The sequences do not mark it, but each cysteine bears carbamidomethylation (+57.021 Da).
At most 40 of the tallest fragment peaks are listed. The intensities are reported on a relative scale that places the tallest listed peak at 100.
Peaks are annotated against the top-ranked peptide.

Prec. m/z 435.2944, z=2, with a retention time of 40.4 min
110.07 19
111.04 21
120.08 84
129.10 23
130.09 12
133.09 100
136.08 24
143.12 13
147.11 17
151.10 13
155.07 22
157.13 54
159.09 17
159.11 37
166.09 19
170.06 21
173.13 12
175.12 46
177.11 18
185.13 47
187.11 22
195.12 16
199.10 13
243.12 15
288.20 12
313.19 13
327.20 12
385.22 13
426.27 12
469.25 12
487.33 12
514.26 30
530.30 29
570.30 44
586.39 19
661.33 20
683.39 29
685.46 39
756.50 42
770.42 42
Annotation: 129.10 y1-H2O; 130.09 y1-NH3; 147.11 y1; 157.13 a2; 185.13 b2; 313.19 VVN internal; 327.20 VNL internal; 426.27 VVNL internal; 487.33 y4; 586.39 y5; 685.46 y6; 756.50 y7
Candidate: IAVVNLLK, probability 99%
Molecular formula: C41H76N10O10
Precursor error: -0.4 ppm
Share of listed intensity explained: 28%
Bonds covered: 5 of 7
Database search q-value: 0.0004
Protein match: Aspartokinase 1, chloroplastic (AK1, Q9LYU8)
Location: 470-477

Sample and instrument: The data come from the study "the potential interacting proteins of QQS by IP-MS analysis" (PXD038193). Organism: Arabidopsis thaliana. Conditions of this sample: material: anthers; time: flower stage 12-15; genotype: QQS overexpression (35S:QQS-Flag); extract: anti-FLAG immunoprecipitation. The peptides result from digestion with trypsin. Spectra from LTQ, fragmentation method HCD.